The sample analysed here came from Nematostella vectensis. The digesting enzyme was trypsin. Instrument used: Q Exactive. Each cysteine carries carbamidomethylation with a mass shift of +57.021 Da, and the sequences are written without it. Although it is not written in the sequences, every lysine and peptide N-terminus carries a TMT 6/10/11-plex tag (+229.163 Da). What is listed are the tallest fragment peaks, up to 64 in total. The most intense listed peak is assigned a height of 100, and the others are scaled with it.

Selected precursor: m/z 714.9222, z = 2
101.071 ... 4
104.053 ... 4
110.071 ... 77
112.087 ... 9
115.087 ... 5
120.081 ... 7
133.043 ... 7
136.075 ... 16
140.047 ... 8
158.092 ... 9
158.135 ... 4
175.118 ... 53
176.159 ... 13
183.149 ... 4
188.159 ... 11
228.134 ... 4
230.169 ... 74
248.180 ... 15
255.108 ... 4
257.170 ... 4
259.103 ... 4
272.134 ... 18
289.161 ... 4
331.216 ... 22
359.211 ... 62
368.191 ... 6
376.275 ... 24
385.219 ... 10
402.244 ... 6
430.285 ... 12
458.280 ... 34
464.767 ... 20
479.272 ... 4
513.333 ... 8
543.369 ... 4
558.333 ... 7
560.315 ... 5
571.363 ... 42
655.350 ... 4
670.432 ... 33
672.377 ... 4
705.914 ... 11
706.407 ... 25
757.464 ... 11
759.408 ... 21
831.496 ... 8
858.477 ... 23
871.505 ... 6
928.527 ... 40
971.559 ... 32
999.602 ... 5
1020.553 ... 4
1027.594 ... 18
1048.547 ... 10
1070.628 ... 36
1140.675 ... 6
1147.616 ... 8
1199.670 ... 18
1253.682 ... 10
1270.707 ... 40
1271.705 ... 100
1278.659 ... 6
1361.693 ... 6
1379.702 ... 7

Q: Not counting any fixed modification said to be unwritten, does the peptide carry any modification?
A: None.

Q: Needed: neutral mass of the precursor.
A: 1427.830 Da, where the mass equals 2 times (m/z − 1.00728).

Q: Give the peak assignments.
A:
- 175.118: y1 +R
- 289.161: y2 +N
- 402.244: y3 +L
- 558.333: y5 +GV
- 672.377: y6 +N
- 759.408: y7 +S
- 858.477: y8 +V
- 971.559: y9 +L
- 1070.628: y10 +V
- 359.211: b1 +E
- 458.280: b2 +V
- 571.363: b3 +L
- 670.432: b4 +V
- 757.464: b5 +S
- 871.505: b6 +N
- 928.527: b7 +G
- 1027.594: b8 +V
- 1140.675: b9 +L
- 158.092: y1-NH3
- 272.134: y2-NH3
- 385.219: y3-NH3
- 655.350: y6-NH3
- 331.216: a1
- 430.285: a2
- 543.369: a3
- 999.602: a8
- 705.914: parent-H2O^2
- 706.407: parent-NH3^2
- 228.134: int LN
- 259.103: int SNG
- 112.087: Imm-R-NH3
- 230.169: cleaved tag

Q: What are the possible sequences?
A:
  EVLVSNGVLNR [0.99]

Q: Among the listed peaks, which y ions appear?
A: y1, y2, y3, y5, y6, y7, y8, y9 and y10.

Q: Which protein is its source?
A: Intraflagellar transport protein 52 homolog (NEMVEDRAFT_v1g239245, A7RLY9), residues 139 to 149.

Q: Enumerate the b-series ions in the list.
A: b1, b2, b3, b4, b5, b6, b7, b8 and b9.

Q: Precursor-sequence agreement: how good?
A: m/z calculated: 714.9222. Resulting error: 0.0 ppm.